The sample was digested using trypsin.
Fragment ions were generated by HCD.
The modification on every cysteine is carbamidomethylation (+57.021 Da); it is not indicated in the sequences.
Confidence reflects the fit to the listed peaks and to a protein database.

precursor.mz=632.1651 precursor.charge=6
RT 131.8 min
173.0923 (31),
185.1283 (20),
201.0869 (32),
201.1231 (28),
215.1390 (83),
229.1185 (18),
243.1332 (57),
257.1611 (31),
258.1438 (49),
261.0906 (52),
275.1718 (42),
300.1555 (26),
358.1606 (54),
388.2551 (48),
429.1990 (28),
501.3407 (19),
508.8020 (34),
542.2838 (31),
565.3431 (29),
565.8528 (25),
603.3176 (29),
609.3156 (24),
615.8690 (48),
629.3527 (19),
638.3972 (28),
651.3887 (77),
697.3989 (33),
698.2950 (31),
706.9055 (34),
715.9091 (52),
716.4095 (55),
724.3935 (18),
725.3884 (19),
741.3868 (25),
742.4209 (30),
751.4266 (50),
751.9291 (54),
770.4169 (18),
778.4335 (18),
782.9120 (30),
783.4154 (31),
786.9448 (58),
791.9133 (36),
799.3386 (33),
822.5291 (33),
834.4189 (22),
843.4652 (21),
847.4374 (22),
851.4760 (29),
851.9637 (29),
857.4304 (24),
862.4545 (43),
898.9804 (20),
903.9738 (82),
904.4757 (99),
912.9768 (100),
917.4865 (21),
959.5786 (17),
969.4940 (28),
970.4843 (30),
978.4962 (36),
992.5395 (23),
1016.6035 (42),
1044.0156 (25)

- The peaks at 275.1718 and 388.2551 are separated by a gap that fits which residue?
  Gap of 113.0833 observed, consistent with residue mass 113.0841 for leucine or isoleucine (L/I).

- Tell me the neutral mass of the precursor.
  Take the m/z, subtract 1.00728, multiply what remains by 6, and you get 3786.947 Da.

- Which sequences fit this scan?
    IEDLALSIHPHPTLGETMMEAAEATLGHAIHIIQK: 0.99

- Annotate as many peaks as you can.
  173.09 int(AT)
185.13 int(LA)
201.09 int(EA)
201.12 int(LS)
215.14 a2
229.12 int(DL)
243.13 b2
257.16 y2-H2O
258.14 y2-NH3
261.09 int(ME)
275.17 y2
300.16 int(DLA)
358.16 b3
388.26 y3
429.20 int(EDLA)
501.34 y4
508.80 y9(2+)
542.28 b5
565.34 y10(2+)
615.87 y11(2+)
638.40 y5
651.39 y12(2+)
706.91 y13-H2O(2+)
715.91 y13(2+)
716.41 y13(2+) M+1
724.39 b7-H2O
742.42 y14-H2O(2+)
751.43 y14(2+)
751.93 y14(2+) M+1
778.43 y15-NH3(2+)
786.94 y15(2+)
851.48 y16(2+)
862.45 b16(2+)
903.97 b17-H2O(2+)
904.48 b17-H2O(2+) M+1
912.98 b17(2+)
959.58 y8
969.49 b18-H2O(2+)
978.50 b18(2+)
992.54 b9
1016.60 y9
1044.02 b19(2+)

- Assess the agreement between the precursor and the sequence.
  Using the theoretical m/z of 632.1646, one obtains an error of +0.9 ppm.

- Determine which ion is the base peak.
  Ion b17(2+) is the peak at m/z 912.9768: the first 17 residues (IEDLALSIHPHPTLGET), charge 2+.

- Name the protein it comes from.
  Dihydrolipoyl dehydrogenase (B9G79_14605, A0A1Z3NB53, Bdellovibrio bacteriovorus), residues 435 to 469.

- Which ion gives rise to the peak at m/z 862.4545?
  m/z 862.4545 corresponds to b16(2+), i.e. the first 16 residues (IEDLALSIHPHPTLGE), charge 2+.